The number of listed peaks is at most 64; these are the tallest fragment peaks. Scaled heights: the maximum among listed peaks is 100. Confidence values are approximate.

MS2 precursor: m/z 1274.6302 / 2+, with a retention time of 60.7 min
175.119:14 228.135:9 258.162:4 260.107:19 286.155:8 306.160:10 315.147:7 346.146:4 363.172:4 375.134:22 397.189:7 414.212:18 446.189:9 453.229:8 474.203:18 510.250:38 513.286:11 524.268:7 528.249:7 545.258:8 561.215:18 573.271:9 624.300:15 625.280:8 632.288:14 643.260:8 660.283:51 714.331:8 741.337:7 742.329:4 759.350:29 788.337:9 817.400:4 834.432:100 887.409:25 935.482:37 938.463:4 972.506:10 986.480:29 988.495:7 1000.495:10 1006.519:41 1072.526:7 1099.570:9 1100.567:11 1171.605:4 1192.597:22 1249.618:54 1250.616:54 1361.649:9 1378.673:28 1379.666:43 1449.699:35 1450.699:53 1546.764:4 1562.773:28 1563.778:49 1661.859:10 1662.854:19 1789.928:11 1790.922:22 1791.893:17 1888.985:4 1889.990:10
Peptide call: VDMQWVQVLAEGWATPLNGFMR [99%]
Mods: none; Molecular formula: C116H174N30O31S2; Share of listed intensity explained: 90%; Bonds covered: 18 of 21; Species: Homo sapiens; Observed mass: 2547.246 Da; Order not fixed by the main ion series: V1-M3, P16-L17
What each peak is:
- 175.12: y1
- 306.16: y2
- 453.23: y3
- 510.25: y4
- 624.30: y5
- 834.43: y7
- 935.48: y8
- 1006.52: y9
- 1192.60: y10
- 1249.62: y11
- 1378.67: y12
- 1449.70: y13
- 1562.77: y14
- 1661.86: y15
- 1789.93: y16
- 1888.99: y17
- 346.15: b3
- 474.20: b4
- 660.28: b5
- 759.35: b6
- 887.41: b7
- 986.48: b8
- 1099.57: b9
- 817.40: y7-NH3
- 988.50: y9-H2O
- 1361.65: y12-NH3
- 643.26: b5-NH3
- 741.34: b6-H2O
- 742.33: b6-NH3
- 632.29: a5
- 228.14: int. VQ
- 258.16: int. WV-CO
- 260.11: int. MQ
- 286.16: int. WV
- 315.15: int. QW
- 375.13: int. DMQ
- 414.21: int. QWV
- 446.19: int. MQW
- 513.29: int. WVQV
- 545.26: int. MQWV
- 561.22: int. DMQW
- 1100.57: b9 isotope
- 1250.62: y11 isotope
- 1379.67: y12 isotope
- 1450.70: y13 isotope
- 1563.78: y14 isotope
- 1662.85: y15 isotope
- 1790.92: y16 isotope

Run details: The sample is from Homo sapiens. Protein cleavage by trypsin. Note that fragmentation was by HCD.